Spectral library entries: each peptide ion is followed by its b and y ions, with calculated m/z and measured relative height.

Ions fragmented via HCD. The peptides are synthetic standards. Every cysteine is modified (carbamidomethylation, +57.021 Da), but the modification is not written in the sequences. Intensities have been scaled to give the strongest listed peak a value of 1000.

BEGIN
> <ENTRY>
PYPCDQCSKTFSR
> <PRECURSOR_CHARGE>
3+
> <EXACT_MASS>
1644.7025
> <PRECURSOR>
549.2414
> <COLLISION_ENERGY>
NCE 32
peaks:
• 175.119 (344) [y1]
• 261.123 (229) [b2]
• 262.151 (79) [y2]
• 409.219 (94) [y3]
• 507.245 (58) [y8 2+]
• 510.267 (185) [y4]
• 564.759 (66) [y9 2+]
• 638.362 (73) [y5]
• 644.774 (326) [y10 2+]
• 693.300 (1000) [y11 2+]
• 725.394 (104) [y6]
• 774.832 (55) [y12 2+]
• 885.425 (123) [y7]
• 1013.483 (95) [y8]
• 1128.510 (170) [y9]
• 1288.541 (105) [y10]
END

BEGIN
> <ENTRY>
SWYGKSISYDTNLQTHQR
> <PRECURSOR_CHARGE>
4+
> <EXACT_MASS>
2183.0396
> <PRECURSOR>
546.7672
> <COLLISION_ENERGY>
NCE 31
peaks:
• 175.119 (561) [y1]
• 274.119 (897) [b2]
• 303.178 (283) [y2]
• 391.717 (85) [y6 2+]
• 440.236 (226) [y3]
• 499.262 (355) [y8 2+]
• 541.284 (827) [y4]
• 556.776 (367) [y9 2+]
• 564.288 (145) [y14 3+]
• 583.296 (221) [y15 3+]
• 622.298 (120) [b5]
• 637.650 (1000) [y16 3+]
• 638.307 (798) [y10 2+]
• 669.343 (511) [y5]
• 681.823 (360) [y11 2+]
• 738.365 (198) [y12 2+]
• 781.882 (422) [y13 2+]
END

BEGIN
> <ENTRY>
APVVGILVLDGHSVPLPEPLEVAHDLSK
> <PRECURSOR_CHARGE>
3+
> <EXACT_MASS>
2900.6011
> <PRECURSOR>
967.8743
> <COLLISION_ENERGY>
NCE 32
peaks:
• 147.113 (54) [y1]
• 169.097 (771) [b2]
• 234.145 (49) [y2]
• 268.166 (1000) [b3]
• 347.229 (85) [y3]
• 367.234 (481) [b4]
• 385.214 (15) [y7 2+]
• 424.255 (286) [b5]
• 462.256 (164) [y4]
• 537.340 (412) [b6]
• 554.803 (578) [y10 2+]
• 586.345 (99) [b12 2+]
• 599.315 (268) [y5]
• 619.325 (36) [y11 2+]
• 629.861 (261) [b13 2+]
• 650.424 (213) [b7]
• 667.851 (598) [y12 2+]
• 670.352 (351) [y6]
• 679.396 (84) [b14 2+]
• 724.393 (30) [y13 2+]
• 727.922 (22) [b15 2+]
• 749.492 (123) [b8]
• 769.420 (196) [y7]
• 772.920 (186) [y14 2+]
• 784.464 (14) [b16 2+]
• 822.454 (59) [y15 2+]
• 862.576 (30) [b9]
• 898.463 (136) [y8]
• 934.499 (71) [y17 2+]
• 963.010 (127) [y18 2+]
• 977.603 (46) [b10]
• 1011.547 (93) [y9]
• 1020.523 (52) [y19 2+]
• 1034.625 (16) [b11]
• 1067.101 (22) [b21 2+]
• 1077.066 (122) [y20 2+]
• 1108.600 (657) [y10]
• 1126.600 (223) [y21 2+]
• 1171.683 (99) [b12]
• 1183.142 (268) [y22 2+]
• 1237.642 (75) [y11]
• 1239.684 (114) [y23 2+]
• 1258.715 (109) [b13]
• 1268.194 (428) [y24 2+]
• 1317.729 (270) [y25 2+]
• 1334.695 (756) [y12]
• 1357.784 (217) [b14]
• 1367.263 (110) [y26 2+]
• 1447.779 (60) [y13]
• 1544.832 (757) [y14]
• 1567.921 (104) [b16]
• 1643.900 (55) [y15]
• 1730.932 (64) [y16]
• 1794.016 (27) [b18]
• 1867.991 (17) [y17]
• 1925.013 (22) [y18]
END

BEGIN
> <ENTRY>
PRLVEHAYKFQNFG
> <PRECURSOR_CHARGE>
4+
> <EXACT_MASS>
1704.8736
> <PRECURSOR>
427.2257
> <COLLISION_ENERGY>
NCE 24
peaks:
• 223.108 (532) [y2]
• 244.810 (54) [b6 3+]
• 254.161 (87) [b2]
• 337.151 (69) [y3]
• 366.711 (1000) [b6 2+]
• 402.230 (727) [b7 2+]
• 414.565 (97) [b10 3+]
• 457.251 (176) [b11 3+]
• 483.761 (806) [b8 2+]
• 495.265 (855) [b12 3+]
• 544.288 (300) [b13 3+]
• 547.809 (108) [b9 2+]
• 595.356 (380) [b5]
• 621.343 (100) [b10 2+]
• 685.372 (457) [b11 2+]
• 742.394 (237) [b12 2+]
• 966.516 (125) [b8]
END

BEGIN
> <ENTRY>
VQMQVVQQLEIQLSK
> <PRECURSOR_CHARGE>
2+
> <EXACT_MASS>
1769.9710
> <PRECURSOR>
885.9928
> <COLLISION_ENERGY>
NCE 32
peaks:
• 147.113 (140) [y1]
• 228.134 (1000) [b2]
• 234.145 (212) [y2]
• 347.229 (198) [y3]
• 359.175 (372) [b3]
• 475.287 (238) [y4]
• 487.233 (226) [b4]
• 586.302 (177) [b5]
• 717.414 (298) [y6]
• 1086.615 (152) [y9]
• 1185.684 (557) [y10]
• 1284.752 (210) [y11]
• 1543.851 (146) [y13]
END

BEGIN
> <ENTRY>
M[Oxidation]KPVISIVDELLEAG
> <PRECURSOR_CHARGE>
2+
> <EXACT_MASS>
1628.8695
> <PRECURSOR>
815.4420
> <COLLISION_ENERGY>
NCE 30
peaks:
• 147.076 (82) [y2]
• 276.119 (68) [y3]
• 276.138 (128) [b2]
• 389.203 (70) [y4]
• 393.233 (92) [b7 2+]
• 442.767 (131) [b8 2+]
• 472.259 (91) [b4]
• 500.281 (421) [b9 2+]
• 564.802 (1000) [b10 2+]
• 585.343 (218) [b5]
• 621.344 (400) [b11 2+]
• 672.375 (92) [b6]
• 677.886 (51) [b12 2+]
• 742.407 (56) [b13 2+]
• 785.459 (240) [b7]
• 884.527 (277) [b8]
• 999.554 (172) [b9]
• 1128.597 (524) [b10]
• 1241.681 (403) [b11]
• 1354.746 (99) [y13]
• 1354.765 (99) [b12]
END

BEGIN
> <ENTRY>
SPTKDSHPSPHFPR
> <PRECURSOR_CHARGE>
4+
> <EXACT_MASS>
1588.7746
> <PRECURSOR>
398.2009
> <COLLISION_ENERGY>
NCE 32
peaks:
• 175.119 (480) [y1]
• 185.092 (399) [b2]
• 210.124 (63) [y3 2+]
• 265.134 (19) [b5 2+]
• 272.172 (848) [y2]
• 278.653 (436) [y4 2+]
• 279.817 (61) [y7 3+]
• 286.140 (23) [b3]
• 308.650 (18) [b6 2+]
• 325.503 (62) [y8 3+]
• 327.180 (849) [y5 2+]
• 354.514 (136) [y9 3+]
• 370.696 (163) [y6 2+]
• 377.180 (88) [b7 2+]
• 392.856 (18) [y10 3+]
• 419.240 (1000) [y3]
• 425.706 (103) [b8 2+]
• 435.555 (71) [y11 3+]
• 469.237 (245) [y12 3+]
• 472.562 (27) [b13 3+]
• 487.751 (86) [y8 2+]
• 501.588 (28) [y13 3+]
• 517.749 (31) [b10 2+]
• 529.262 (120) [b5]
• 531.267 (84) [y9 2+]
• 556.299 (298) [y4]
• 586.278 (64) [b11 2+]
• 588.781 (233) [y10 2+]
• 616.294 (34) [b6]
• 652.828 (132) [y11 2+]
• 653.352 (810) [y5]
• 703.352 (74) [y12 2+]
• 708.339 (33) [b13 2+]
• 740.384 (269) [y6]
• 753.353 (112) [b7]
• 837.437 (657) [y7]
• 850.405 (32) [b8]
• 937.437 (18) [b9]
• 1061.528 (16) [y9]
END

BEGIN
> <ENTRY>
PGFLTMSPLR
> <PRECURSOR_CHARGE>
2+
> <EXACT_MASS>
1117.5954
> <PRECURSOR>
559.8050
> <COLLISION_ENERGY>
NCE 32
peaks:
• 155.081 (568) [b2]
• 175.119 (103) [y1]
• 302.150 (702) [b3]
• 385.256 (82) [y3]
• 415.234 (69) [b4]
• 472.288 (85) [y4]
• 603.328 (452) [y5]
• 704.376 (1000) [y6]
• 817.460 (564) [y7]
• 964.528 (281) [y8]
• 1021.550 (553) [y9]
END

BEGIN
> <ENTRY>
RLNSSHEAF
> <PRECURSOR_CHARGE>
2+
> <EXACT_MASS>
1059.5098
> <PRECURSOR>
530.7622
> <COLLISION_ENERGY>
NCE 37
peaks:
• 166.086 (266) [y1]
• 237.123 (67) [y2]
• 270.192 (28) [b2]
• 348.183 (760) [b6 2+]
• 412.704 (719) [b7 2+]
• 448.223 (187) [b8 2+]
• 471.267 (57) [b4]
• 558.299 (1000) [b5]
• 695.358 (450) [b6]
• 824.401 (38) [b7]
END